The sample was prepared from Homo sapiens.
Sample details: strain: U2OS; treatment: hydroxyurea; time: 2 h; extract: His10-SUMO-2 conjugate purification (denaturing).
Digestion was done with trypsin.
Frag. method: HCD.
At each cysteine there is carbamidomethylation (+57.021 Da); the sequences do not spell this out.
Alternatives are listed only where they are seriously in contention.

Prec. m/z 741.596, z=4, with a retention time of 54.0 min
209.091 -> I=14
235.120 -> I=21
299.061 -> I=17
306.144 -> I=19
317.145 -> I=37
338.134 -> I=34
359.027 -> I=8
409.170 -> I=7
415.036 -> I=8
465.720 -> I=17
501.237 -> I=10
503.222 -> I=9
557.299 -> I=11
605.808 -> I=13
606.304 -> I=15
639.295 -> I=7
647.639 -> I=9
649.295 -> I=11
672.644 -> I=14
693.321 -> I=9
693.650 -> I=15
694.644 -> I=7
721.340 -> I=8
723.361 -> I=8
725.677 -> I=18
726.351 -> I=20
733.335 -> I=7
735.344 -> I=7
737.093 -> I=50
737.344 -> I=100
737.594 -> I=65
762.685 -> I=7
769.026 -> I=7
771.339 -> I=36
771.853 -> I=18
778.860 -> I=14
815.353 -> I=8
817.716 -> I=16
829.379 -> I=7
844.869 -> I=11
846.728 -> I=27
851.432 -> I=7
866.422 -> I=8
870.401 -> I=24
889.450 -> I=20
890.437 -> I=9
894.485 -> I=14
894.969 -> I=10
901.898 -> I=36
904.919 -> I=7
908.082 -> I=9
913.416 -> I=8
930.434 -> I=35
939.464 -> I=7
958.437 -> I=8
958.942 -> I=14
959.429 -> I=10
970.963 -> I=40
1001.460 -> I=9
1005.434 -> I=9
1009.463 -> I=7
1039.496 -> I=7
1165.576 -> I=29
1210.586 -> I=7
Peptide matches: {"QPEASFEPHPSVTPTGYHAPM(+15.99)EPPTSR": "fairly confident"}
Modifications: oxidation on M21 | Formula: C130H191N35O43S | Explained intensity: 61% | Cleavages seen: 12 of 26 | Protein match: Atrophin-1 (ATN1, P54259) | Position in protein: 178-204 | Species: Homo sapiens | Observed mass: 2962.355 Da
Assignments: {"209.091": "b2-NH3", "235.120": "internal-PH", "306.144": "internal-ASF", "338.134": "b3-NH3", "409.170": "b4-NH3", "465.720": "y8++", "501.237": "y9++", "503.222": "b9-H2O++", "557.299": "y5", "647.639": "y18+++", "693.321": "y19+++", "693.650": "y19+++ M+1", "721.340": "y13-H2O++", "725.677": "y20+++", "737.093": "precursor-H2O++++", "737.344": "precursor-NH3++++", "737.594": "precursor-NH3++++ M+1", "771.339": "b7-H2O", "778.860": "y14++", "815.353": "y7-H2O", "817.716": "y22+++", "829.379": "y15++", "846.728": "y23+++", "870.401": "y24+++", "904.919": "b17-NH3++", "913.416": "b17++", "930.434": "y8", "970.963": "y18++", "1001.460": "y9", "1005.434": "b9-H2O", "1039.496": "y19++"}